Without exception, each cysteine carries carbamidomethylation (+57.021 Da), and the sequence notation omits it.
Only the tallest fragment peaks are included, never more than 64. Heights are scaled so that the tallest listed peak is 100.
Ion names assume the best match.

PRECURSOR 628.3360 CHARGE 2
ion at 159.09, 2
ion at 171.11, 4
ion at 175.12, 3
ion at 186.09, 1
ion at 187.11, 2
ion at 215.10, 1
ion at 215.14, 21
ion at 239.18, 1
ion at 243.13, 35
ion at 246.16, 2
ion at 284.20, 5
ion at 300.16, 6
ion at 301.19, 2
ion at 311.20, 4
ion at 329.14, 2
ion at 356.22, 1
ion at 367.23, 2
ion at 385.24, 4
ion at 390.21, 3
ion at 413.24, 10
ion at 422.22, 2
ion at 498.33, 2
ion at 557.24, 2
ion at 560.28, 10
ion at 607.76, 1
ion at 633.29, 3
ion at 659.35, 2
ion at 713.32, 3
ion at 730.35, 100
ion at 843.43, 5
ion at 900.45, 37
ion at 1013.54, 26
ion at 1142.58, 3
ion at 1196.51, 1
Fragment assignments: 175.12: y1 +R, 390.21: y3 +QS, 633.29: y5 +NE, 730.35: y6 +P, 843.43: y7 +L, 422.22: y7 2+, 900.45: y8 +G, 1013.54: y9 +I, 1142.58: y10 +E, 243.13: b2 +IE, 356.22: b3 +I, 413.24: b4 +G, 713.32: y6-NH3, 215.14: a2, 385.24: a4, 171.11: internal IG, 284.20: internal IGL, 300.16: internal EIG
Potential peptides:
1. IEIGLPNEQSR: 0.99
Molecular formula: C53H90N16O19 | Calculated mass: 1254.6568 Da | Precursor error: +0.5 ppm | Matched intensity: 88% | Bonds covered: 8 of 10 | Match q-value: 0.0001 | Protein: Probable 26S proteasome regulatory subunit 10B (rpt-4, O17071)

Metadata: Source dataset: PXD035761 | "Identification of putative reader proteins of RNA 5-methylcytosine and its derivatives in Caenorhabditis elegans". The sample was taken from Caenorhabditis elegans. The peptides come from proteins digested with trypsin. The instrument used was Q Exactive. Fragment peaks have been charge-reduced to 1+ wherever their charge could be determined.